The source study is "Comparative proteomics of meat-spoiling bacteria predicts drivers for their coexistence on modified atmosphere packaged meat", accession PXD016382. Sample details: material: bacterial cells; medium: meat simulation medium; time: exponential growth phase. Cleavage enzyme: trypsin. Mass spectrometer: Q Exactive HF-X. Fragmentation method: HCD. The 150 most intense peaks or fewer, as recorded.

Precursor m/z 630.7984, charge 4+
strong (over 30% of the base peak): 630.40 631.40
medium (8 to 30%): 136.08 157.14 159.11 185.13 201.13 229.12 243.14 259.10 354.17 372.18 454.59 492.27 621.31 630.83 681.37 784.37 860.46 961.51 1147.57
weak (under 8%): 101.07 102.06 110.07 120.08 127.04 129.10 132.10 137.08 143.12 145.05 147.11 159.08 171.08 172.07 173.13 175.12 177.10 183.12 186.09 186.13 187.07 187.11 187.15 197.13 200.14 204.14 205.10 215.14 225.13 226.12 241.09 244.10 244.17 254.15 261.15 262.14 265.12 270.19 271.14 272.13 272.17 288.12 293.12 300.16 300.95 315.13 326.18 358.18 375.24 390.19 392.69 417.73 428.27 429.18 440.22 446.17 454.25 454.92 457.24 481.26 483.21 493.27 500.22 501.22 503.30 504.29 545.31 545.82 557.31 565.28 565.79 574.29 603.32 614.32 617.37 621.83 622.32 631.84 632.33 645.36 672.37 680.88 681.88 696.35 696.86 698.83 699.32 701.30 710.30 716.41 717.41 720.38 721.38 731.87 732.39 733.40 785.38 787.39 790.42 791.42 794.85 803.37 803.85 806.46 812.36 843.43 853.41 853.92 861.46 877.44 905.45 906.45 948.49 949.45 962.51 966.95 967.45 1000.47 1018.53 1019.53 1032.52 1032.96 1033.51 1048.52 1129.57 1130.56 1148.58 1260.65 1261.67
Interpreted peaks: [(175.12, "y1"), (492.27, "y4"), (621.31, "y5"), (784.37, "y6"), (392.69, "y6 2+"), (966.95, "y17 2+"), (187.11, "b2"), (358.18, "b4"), (457.24, "b5"), (812.36, "b16 2+"), (557.31, "y5-CH4SO"), (226.12, "b3-H2O"), (440.22, "b5-NH3"), (803.85, "b16-NH3 2+"), (159.11, "a2"), (271.14, "int VGN"), (372.18, "int HPH"), (102.06, "E immonium"), (110.07, "H immonium"), (120.08, "F immonium"), (136.08, "Y immonium"), (137.08, "Y immonium isotope"), (493.27, "y4 isotope"), (785.38, "y6 isotope"), (967.45, "y17 2+ isotope")]
Sequence: SVGNVMGNFHPHGDSSIYEAM(+15.99)VR, very likely, 90%
Modified residues: oxidation on M21; Residues the ladder does not order: S1-V2, G3-N4, G7-S16, A20-V22